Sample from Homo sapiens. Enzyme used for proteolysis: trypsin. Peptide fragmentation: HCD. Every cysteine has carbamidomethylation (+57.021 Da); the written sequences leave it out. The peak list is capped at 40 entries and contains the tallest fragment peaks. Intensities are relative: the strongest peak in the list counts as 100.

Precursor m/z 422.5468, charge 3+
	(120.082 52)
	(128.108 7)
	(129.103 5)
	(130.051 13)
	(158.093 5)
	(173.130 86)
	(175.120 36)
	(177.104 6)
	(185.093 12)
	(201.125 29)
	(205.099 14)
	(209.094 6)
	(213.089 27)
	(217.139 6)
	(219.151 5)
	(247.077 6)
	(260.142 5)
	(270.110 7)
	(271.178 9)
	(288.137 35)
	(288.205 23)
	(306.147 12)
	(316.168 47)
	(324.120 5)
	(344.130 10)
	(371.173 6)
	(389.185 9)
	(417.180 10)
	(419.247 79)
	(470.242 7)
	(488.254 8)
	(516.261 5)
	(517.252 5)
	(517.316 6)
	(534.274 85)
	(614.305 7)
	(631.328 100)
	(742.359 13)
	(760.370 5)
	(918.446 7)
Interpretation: TVFGTEPDMIR
Probability: 99%
Mods: none
Molecular formula: C55H88N14O18S
Error: +5.0 ppm
Share of listed intensity explained: 88%
From protein: Beta-Ala-His dipeptidase (CNDP1, Q96KN2)
Location: 436-446
Protein's organism: Homo sapiens
Measured neutral mass: 1264.619 Da
Residues the ladder does not order: T1-V2, G4-T5
Peak assignments: 175.120 y1, 288.205 y2, 419.247 y3, 534.274 y4, 631.328 y5, 316.168 y5(2+), 760.370 y6, 918.446 y8, 201.125 b2, 158.093 y1-17, 271.178 y2-17, 516.261 y4-18, 517.252 y4-17, 614.305 y5-17, 742.359 y6-18, 488.254 b5-18, 173.130 a2, 177.104 int FG-28, 185.093 int PD-28, 205.099 int FG, 213.089 int PD, 247.077 int DM, 288.137 int FGT-18, 306.147 int FGT, 344.130 int PDM, 120.082 immonium F